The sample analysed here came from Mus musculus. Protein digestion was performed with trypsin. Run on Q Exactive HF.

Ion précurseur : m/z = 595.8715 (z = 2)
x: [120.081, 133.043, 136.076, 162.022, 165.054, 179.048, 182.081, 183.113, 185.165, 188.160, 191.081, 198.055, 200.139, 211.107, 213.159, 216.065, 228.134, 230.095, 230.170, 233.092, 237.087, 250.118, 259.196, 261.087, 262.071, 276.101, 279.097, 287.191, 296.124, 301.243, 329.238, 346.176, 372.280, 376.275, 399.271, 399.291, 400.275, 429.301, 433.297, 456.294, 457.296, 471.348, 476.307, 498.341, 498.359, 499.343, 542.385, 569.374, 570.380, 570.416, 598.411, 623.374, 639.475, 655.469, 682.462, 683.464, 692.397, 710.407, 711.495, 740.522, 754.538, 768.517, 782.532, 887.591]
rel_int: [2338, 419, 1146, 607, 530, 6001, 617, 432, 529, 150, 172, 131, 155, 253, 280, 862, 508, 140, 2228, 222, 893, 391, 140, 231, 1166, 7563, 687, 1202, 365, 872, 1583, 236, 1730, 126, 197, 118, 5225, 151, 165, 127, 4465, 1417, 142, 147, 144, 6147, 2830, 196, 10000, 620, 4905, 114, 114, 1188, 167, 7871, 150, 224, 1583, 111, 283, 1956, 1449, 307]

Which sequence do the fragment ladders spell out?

The precursor sits at m/z 595.8715 with charge 2+, so the neutral mass is 1189.728 Da.

For the b series, read from the N-terminus and start from a proton (1.007):
b1 329.238: +328.231 = V with the terminal +229.16
b2 400.275: +71.037 = A
b3 457.296: +57.021 = G
b4 570.380: +113.084 = L/I
b5 683.464: +113.084 = L/I
b6 782.532: +99.068 = V
Subtract the last b ion from the whole peptide (MH+, less water): 390.19 = residues left unassigned

Together the steps give (+229.16)-VAGLLV{390.19}, with each open stretch written as its mass. Leu and Ile weigh the same, so both are written L.

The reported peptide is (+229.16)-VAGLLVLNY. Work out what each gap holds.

390.19 Da is LNY, whose residues add up to 390.190.
The whole peptide comes to 1189.727 Da, against 1189.728 measured.

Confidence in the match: firm, 99%
What each peak is:
ion	m/z
immonium Y	136.076
y1	182.081
internal LV-28	185.165
internal LN-28	200.139
internal LV	213.159
internal LN	228.134
whole tag	230.170
y2-17	279.097
y2	296.124
a1	301.243
b1	329.238
a2	372.280
b2	400.275
a3	429.301
b3	457.296
a4	542.385
b4	570.380
a5	655.469
b5	683.464
a6	754.538
b6	782.532